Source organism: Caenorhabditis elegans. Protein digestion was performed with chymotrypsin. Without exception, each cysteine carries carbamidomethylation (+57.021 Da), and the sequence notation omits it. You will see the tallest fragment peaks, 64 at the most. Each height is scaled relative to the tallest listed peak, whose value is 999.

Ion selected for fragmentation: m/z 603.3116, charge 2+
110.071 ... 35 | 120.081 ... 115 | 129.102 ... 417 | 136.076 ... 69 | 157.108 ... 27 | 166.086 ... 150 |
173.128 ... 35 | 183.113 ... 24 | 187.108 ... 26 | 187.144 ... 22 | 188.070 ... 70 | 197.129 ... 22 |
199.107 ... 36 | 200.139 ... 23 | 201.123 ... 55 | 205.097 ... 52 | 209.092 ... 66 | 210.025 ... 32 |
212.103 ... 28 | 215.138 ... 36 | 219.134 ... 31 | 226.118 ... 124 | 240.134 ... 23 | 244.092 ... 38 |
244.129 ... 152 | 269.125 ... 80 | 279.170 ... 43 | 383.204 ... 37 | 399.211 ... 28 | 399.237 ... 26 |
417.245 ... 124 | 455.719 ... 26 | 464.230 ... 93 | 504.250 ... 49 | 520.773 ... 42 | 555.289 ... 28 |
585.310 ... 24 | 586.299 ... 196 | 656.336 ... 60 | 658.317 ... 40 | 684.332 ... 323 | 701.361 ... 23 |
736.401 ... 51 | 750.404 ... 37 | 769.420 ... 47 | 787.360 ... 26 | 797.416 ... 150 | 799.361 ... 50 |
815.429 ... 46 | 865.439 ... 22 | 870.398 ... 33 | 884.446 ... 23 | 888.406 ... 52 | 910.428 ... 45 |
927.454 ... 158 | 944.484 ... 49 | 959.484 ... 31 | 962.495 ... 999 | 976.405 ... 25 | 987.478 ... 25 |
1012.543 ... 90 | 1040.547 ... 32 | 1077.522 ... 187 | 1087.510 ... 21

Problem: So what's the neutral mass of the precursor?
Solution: The value is 1204.609 Da, the product of (m/z − 1.00728) and 2.

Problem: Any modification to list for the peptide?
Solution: No reportable modification.

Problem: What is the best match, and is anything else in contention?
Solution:
  KDPERTAELF: 99%

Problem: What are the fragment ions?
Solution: 166.086 [y1] | 279.170 [y2] | 736.401 [y6] | 865.439 [y7] | 962.495 [y8] | 1077.522 [y9] | 244.129 [b2] | 927.454 [b8] | 464.230 [b8++] | 1040.547 [b9] | 520.773 [b9++] | 944.484 [y8-H2O] | 226.118 [b2-H2O] | 910.428 [b8-NH3] | 455.719 [b8-NH3++] | 1012.543 [a9] | 383.204 [internal PER] | 555.289 [internal PERTA] | 684.332 [internal PERTAE] | 120.081 [immonium F]